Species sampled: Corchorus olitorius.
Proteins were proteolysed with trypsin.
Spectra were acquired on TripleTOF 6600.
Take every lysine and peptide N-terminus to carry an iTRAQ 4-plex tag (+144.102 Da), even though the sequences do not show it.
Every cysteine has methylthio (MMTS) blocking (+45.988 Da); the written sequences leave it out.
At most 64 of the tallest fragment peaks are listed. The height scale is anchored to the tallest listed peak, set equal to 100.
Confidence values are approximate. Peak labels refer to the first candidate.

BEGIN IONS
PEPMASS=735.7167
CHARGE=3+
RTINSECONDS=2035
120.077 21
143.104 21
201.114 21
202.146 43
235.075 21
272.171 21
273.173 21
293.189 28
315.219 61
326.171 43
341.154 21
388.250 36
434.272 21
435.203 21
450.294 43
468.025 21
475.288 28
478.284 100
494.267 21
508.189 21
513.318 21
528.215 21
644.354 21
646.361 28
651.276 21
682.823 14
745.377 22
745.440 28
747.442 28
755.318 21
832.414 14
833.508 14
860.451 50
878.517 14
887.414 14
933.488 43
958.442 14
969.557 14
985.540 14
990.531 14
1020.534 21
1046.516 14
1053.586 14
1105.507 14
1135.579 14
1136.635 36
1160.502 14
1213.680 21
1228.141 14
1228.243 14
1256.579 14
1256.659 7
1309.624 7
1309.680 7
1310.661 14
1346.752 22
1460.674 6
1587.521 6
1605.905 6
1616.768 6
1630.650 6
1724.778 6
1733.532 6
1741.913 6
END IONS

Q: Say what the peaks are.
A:
272.171 → y2
513.318 → y4
644.354 → y5
933.488 → y8
1020.534 → y9
315.219 → b2
478.284 → b3
646.361 → b5
745.440 → b6
860.451 → b7
450.294 → a3
326.171 → internal DPL

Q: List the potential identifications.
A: GIYPAVDPLDSTSTMLQPR 99%

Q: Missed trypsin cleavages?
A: Missed cleavages: none.

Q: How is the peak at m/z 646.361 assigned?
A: At m/z 646.361: b5, corresponding to the first 5 residues (GIYPA), charge 1+.